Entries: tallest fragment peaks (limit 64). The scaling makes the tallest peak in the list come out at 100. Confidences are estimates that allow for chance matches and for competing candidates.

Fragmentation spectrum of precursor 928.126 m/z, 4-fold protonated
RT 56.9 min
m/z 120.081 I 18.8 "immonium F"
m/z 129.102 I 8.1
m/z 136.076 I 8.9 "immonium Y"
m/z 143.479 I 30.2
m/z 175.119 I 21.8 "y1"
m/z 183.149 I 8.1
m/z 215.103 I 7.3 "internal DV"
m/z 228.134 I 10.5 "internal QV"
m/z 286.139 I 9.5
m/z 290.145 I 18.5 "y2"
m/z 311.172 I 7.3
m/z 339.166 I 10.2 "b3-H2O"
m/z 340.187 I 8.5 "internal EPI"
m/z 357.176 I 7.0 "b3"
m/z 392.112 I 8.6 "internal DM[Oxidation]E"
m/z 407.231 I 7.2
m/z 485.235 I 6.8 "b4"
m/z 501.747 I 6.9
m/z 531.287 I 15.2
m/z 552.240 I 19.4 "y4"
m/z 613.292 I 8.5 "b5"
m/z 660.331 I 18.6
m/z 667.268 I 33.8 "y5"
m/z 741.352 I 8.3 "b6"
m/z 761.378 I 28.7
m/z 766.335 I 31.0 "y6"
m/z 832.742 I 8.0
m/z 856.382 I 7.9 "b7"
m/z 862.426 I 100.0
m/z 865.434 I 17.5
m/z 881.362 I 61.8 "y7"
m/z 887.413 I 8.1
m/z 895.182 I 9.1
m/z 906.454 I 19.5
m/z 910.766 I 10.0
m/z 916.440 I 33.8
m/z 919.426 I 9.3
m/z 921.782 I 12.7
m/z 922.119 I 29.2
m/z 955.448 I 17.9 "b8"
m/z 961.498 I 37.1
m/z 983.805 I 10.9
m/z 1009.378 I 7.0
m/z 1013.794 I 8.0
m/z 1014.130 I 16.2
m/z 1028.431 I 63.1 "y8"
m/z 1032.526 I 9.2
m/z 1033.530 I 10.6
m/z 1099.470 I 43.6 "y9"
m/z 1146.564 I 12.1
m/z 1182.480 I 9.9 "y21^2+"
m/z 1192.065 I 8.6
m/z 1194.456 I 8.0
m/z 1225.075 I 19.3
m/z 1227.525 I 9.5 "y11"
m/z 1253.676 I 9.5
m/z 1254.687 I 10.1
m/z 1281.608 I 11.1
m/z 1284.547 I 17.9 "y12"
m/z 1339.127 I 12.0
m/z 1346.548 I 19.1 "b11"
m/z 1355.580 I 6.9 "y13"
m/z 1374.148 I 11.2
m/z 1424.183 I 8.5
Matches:
- EQVQQQDVDM[Oxidation]EPIEEM[Oxidation]DYDAGGAAFDVDFDDR | fairly confident
PTMs: oxidation on M10 and oxidation on M16 | Formula: C154H225N39O64S2 | Theoretical neutral mass: 3708.4992 Da | Bond coverage: 18 of 31 | Organism: Caenorhabditis elegans | Neutral mass: 3708.475 Da | Order taken from the database: E1-V3, D9-E11, P12-D19, G22-A23, F29-D30

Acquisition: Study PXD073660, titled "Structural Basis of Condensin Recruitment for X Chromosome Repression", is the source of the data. The sample analysed here came from Caenorhabditis elegans. Sample details: treatment: BS3 cross-linking; dose: 0.5 mM BS3; extract: in-gel trypsin digest of cross-linked bands. Proteolytic enzyme: trypsin. Mass spectrometer used: Orbitrap Ascend.